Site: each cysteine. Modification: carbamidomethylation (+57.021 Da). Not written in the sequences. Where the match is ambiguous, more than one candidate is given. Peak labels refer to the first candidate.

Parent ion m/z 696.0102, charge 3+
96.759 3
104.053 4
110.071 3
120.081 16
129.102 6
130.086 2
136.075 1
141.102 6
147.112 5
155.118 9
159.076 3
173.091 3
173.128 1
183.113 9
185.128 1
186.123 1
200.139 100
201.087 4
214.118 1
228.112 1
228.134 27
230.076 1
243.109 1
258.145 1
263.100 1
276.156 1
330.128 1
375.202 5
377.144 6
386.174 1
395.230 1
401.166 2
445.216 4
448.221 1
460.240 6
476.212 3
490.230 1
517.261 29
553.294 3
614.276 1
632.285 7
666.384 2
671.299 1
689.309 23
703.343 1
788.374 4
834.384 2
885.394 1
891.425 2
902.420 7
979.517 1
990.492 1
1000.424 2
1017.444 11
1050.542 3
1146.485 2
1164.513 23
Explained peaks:
147.112 y1
395.230 y3
553.294 y5
666.384 y6
979.517 y9
1050.542 y10
159.076 b2
834.384 b8
129.102 y1-H2O
130.086 y1-NH3
517.261 y10-NH3++
104.053 Imm-M
110.071 Imm-H
120.081 Imm-F
Best hit: SANPHVNNMAAANQLSAFTK
Confidence: 90%
Other candidates: none in contention
PTMs: none | Formula: C88H140N28O29S | Precursor error: +1.2 ppm | Matched intensity: 21% | Backbone bonds with an ion: 8 of 19 | Measured neutral mass: 2085.009 Da | Order not fixed by the main ion series: S1-A2, N3-N8, M9-A10, A12-Q14, S16-A17, F18-T19

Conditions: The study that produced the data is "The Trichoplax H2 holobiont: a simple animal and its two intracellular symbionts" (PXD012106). Sample organism: Trichoplax sp. H2. Experimental condition: material: whole animals. Protease for the digest: trypsin. Fragmentation by HCD; spectra measured on Q Exactive.